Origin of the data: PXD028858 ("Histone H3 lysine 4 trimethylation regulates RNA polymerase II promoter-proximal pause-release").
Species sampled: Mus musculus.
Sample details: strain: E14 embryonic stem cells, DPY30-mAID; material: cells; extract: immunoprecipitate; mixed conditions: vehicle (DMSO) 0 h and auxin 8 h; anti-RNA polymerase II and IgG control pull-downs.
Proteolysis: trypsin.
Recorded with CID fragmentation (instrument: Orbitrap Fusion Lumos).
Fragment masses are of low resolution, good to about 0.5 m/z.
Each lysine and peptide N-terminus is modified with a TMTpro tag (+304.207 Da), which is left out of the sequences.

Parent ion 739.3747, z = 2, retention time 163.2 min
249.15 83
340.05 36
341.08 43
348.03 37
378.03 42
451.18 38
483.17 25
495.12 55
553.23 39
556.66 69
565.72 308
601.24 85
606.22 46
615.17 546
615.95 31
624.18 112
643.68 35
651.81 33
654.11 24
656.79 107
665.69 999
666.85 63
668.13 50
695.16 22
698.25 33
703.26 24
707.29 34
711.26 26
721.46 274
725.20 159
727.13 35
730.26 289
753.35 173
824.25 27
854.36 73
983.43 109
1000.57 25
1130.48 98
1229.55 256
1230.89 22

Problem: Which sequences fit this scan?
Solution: TFTVTEM[Oxidation]VTE (0.99)

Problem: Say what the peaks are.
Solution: 249.15 is y2, 348.03 is y3, 378.03 is a1, 495.12 is y4, 553.23 is b2, 606.22 is y5-18, 624.18 is y5, 707.29 is y6-18, 725.20 is y6, 730.26 is parent-18^2, 753.35 is b4, 824.25 is y7, 854.36 is b5, 983.43 is b6, 1130.48 is b7, 1229.55 is b8

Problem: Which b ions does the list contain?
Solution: b2, b4, b5, b6, b7 and b8.

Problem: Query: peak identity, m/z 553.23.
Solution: Ion: b2. m/z: 553.23. Corresponds to the first 2 residues (TF), charge 1+.